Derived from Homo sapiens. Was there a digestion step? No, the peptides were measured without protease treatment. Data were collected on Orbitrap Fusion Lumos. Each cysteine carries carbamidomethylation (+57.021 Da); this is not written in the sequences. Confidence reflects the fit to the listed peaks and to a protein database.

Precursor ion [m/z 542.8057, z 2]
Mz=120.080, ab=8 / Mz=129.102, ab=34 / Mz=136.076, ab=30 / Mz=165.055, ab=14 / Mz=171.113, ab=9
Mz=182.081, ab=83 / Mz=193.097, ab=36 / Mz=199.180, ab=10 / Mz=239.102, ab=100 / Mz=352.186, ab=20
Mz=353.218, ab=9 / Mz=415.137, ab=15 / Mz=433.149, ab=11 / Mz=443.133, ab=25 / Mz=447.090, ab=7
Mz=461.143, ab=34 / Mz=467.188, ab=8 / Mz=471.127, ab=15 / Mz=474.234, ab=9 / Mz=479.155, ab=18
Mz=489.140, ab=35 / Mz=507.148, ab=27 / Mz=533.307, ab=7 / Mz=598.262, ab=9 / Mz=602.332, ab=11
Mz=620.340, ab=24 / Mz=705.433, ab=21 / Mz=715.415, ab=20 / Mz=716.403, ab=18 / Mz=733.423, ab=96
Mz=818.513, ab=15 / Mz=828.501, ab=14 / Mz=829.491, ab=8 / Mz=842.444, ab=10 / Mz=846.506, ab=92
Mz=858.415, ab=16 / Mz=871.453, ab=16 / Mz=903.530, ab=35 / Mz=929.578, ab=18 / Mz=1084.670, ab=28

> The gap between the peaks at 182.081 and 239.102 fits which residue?
The difference is 57.021, which corresponds to glycine (G), residue mass 57.021.

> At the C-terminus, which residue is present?
Y (tyrosine).

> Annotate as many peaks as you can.
y1 +Y (182.08), y2 +G (239.10), y3 +I (352.19), b4 (533.31), b5 +S (620.34), b6 +I (733.42), b7 +I (846.51), b8 +G (903.53), b5-H2O (602.33), b6-H2O (715.42), b6-NH3 (716.40), b7-H2O (828.50), a6 (705.43), a7 (818.51), int. IG (171.11), immonium Y (136.08)

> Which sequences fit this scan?
KLYQSIIGY (99%)

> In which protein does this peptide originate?
Protein diaphanous homolog 3 (DIAPH3, Q9NSV4), residues 976 to 984.